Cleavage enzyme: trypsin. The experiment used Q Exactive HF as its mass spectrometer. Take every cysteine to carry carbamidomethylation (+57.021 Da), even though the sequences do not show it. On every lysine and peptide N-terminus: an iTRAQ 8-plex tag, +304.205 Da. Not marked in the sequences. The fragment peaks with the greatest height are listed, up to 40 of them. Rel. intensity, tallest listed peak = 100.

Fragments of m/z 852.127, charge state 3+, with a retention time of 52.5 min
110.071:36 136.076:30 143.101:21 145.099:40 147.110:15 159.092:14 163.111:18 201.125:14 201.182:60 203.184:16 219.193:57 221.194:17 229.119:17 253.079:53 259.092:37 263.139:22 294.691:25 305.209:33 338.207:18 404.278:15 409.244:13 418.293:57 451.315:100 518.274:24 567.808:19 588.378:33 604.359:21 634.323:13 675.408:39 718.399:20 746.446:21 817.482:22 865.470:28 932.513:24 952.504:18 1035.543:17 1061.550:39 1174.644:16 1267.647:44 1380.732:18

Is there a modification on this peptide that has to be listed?
None to report.

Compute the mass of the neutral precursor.
The neutral mass is 2553.359 Da, from (m/z − 1.00728) × 3.

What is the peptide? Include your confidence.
{"LGEGGFSTVDLIEDAASHK": "almost certain, 99%"}

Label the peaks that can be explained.
451.315 → y1
418.293 → b1
1267.647 → b10
675.408 → y3
1061.550 → y7
110.071 → immonium H
305.209 → intact tag
588.378 → y2
865.470 → b6
294.691 → y2 2+
932.513 → y6
817.482 → y5
604.359 → b3
746.446 → y4
718.399 → b5
1380.732 → b11
952.504 → b7
338.207 → y3 2+
1035.543 → b8-H2O
229.119 → int(DL)
1174.644 → y8
201.125 → int(TV)
409.244 → y5 2+